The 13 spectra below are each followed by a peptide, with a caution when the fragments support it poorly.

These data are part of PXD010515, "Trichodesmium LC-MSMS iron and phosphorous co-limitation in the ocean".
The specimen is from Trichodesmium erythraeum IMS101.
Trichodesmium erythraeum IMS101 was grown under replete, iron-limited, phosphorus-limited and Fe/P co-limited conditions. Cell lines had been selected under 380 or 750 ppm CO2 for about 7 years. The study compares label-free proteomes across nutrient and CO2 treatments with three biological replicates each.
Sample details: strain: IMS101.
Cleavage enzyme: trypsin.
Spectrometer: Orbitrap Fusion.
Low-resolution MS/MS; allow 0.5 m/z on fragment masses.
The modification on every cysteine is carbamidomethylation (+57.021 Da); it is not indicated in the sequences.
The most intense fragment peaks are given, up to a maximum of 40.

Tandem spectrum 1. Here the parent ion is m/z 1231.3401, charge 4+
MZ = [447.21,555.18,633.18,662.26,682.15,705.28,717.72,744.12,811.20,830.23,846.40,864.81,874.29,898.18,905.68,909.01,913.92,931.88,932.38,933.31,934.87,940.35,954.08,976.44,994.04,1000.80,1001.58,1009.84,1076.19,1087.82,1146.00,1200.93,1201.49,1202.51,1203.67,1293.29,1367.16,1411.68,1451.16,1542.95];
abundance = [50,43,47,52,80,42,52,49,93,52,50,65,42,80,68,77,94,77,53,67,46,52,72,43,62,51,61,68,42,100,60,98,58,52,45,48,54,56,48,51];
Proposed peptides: no peptide assigned
Observed mass: 4921.331 Da

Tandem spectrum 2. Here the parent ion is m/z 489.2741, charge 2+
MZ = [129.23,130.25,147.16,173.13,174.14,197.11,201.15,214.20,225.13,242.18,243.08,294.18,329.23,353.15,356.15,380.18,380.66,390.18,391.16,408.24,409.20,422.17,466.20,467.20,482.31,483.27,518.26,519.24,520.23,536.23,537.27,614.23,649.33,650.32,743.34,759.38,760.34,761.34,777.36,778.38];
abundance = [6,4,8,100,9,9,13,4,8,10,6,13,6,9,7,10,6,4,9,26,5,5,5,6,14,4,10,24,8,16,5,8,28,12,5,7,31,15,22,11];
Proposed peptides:
1. SLQLQNFK: 99%
PTMs: none
Organism: Trichodesmium erythraeum
Observed mass: 976.534 Da
Peak assignments:
ion	m/z
y1-18	129.23
y1	147.16
a2	173.13
b2	201.15
y2	294.18
b3	329.23
y3-18	390.18
y3-17	391.16
y3	408.24
y3 isotope	409.20
y4-18	518.26
y4-17	519.24
y4-17 isotope	520.23
y4	536.23
y4 isotope	537.27
y5	649.33
y5 isotope	650.32
y6-18	759.38
y6-17	760.34
y6-17 isotope	761.34
y6	777.36
y6 isotope	778.38

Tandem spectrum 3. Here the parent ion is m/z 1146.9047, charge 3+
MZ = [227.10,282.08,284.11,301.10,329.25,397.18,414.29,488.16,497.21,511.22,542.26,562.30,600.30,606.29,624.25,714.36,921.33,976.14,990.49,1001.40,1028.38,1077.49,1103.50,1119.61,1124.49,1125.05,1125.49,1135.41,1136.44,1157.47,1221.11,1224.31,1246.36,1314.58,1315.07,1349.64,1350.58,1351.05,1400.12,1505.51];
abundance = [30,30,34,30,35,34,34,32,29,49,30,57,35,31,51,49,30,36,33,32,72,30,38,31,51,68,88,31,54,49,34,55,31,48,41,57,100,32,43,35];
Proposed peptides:
1. LGTGLAEVASYEPGTDRNFEEVLAEVESSQLK: 60%
2. other: 40%
Observed mass: 3437.692 Da
Peak assignments:
ion	m/z
y5^2	282.08
b4	329.25
y5	562.30
y26^3	976.14
y9	990.49
y10	1103.50
y20^2	1125.05
y23^2	1314.58
y24^2	1349.64

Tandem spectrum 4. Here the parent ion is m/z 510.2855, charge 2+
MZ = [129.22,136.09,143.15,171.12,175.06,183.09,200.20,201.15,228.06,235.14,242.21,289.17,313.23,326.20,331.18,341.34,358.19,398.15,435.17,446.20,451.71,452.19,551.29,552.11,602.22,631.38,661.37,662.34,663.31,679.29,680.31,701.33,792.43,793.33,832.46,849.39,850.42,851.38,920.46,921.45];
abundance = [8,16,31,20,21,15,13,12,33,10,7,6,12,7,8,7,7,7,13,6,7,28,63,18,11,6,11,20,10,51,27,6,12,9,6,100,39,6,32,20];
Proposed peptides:
1. VKLNDQRF: 50%
2. other: 50%
Observed mass: 1018.556 Da
Peak assignments:
ion	m/z
a2	200.20
b2	228.06
a3	313.23
y5-18^2	331.18
b3	341.34
y7-18^2	451.71
y5-18	661.37
y5-17	662.34
y5-17 isotope	663.31
y5	679.29
y6	792.43
y7	920.46
y7 isotope	921.45

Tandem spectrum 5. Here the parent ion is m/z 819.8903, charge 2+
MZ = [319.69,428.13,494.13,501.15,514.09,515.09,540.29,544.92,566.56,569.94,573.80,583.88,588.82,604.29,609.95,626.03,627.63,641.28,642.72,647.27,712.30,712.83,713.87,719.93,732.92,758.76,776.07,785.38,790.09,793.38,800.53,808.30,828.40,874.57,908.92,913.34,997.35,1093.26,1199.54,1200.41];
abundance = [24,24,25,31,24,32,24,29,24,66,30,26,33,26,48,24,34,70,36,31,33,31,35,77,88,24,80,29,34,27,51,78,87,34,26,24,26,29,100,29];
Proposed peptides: unidentified
Observed mass: 1637.766 Da

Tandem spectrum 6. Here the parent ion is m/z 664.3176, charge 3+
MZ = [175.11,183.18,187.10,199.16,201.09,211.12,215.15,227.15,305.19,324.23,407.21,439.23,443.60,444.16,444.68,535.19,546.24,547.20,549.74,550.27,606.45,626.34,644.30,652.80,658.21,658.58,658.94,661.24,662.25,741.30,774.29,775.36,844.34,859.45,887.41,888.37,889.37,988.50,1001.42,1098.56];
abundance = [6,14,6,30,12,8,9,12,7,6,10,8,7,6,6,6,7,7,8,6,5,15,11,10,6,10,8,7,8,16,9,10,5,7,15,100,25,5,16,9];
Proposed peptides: no reliable match
Observed mass: 1989.931 Da

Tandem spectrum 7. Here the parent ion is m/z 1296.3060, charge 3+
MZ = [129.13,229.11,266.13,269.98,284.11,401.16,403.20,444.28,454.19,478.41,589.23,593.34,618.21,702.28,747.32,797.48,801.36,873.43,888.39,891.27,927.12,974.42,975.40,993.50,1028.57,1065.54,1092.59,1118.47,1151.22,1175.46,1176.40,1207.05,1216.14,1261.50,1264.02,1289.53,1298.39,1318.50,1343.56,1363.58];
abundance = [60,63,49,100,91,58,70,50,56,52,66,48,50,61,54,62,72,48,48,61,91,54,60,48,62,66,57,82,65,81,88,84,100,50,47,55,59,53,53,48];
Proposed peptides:
1. ITSISDSSLSDLSNSNFTIKPEDFITVSSPDGGNTLK: 60%
2. other: 40%
Observed mass: 3885.896 Da
Peak assignments:
ion	m/z
y1-18	129.13
b3-18	284.11
y8^2	401.16
y6	589.23
y8	801.36
y9	888.39
y10	975.40
y12	1175.46

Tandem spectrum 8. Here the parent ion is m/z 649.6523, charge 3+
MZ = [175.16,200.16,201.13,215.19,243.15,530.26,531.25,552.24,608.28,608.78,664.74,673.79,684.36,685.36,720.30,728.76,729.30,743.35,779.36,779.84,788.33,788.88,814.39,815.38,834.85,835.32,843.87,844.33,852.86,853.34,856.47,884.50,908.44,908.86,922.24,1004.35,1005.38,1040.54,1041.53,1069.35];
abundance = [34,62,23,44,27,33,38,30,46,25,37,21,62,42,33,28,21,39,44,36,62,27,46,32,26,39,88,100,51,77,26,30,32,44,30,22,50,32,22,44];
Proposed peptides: none found
Observed mass: 1945.935 Da

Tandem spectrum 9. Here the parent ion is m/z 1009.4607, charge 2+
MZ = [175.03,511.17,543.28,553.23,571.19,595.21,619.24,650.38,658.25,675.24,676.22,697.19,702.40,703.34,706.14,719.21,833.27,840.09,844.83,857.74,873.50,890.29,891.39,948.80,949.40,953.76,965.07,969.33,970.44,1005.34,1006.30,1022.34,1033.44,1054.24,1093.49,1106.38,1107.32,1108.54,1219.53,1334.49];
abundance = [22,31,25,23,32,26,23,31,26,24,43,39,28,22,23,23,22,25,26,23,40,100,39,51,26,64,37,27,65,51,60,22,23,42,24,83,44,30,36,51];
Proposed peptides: unknown
Observed mass: 2016.907 Da

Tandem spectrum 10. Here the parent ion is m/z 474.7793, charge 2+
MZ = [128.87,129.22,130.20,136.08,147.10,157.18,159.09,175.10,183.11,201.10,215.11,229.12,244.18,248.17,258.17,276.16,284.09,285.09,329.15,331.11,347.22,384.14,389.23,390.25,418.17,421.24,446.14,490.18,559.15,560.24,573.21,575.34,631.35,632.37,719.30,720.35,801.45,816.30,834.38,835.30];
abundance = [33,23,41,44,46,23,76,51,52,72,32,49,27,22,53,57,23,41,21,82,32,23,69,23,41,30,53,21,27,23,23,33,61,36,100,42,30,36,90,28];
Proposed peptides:
1. FGIGVQVTK: 75%
2. other: 25%
Observed mass: 947.544 Da
Peak assignments:
ion	m/z
y1-18	129.22
y1	147.10
y2	248.17
y3-18	329.15
y3	347.22
y6	631.35
y8	801.45

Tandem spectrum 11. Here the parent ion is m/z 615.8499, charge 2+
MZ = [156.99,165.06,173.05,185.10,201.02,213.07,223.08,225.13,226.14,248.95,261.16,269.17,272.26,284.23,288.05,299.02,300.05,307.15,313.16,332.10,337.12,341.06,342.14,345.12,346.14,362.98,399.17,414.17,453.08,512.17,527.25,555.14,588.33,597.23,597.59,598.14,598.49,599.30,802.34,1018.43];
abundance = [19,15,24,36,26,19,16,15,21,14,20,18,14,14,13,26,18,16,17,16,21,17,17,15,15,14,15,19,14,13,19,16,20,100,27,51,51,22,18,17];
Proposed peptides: no reliable match
Observed mass: 1229.685 Da

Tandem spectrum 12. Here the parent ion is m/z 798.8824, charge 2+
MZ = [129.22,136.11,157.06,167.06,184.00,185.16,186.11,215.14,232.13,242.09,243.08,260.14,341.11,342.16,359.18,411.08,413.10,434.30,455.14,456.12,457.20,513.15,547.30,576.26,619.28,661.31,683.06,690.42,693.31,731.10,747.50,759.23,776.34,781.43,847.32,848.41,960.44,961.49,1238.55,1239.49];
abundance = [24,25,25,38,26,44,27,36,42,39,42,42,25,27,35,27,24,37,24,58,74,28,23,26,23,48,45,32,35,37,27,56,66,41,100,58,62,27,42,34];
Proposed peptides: not identified
Observed mass: 1595.750 Da

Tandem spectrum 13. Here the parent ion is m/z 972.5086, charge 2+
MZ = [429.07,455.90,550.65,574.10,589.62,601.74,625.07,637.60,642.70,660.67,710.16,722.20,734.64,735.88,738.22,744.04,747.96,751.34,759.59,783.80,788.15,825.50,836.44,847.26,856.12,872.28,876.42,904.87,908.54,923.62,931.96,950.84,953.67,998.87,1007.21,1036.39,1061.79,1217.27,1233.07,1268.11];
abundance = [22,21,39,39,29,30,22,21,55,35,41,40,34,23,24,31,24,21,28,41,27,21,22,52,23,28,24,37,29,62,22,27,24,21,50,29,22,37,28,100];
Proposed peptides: unassigned
Observed mass: 1943.003 Da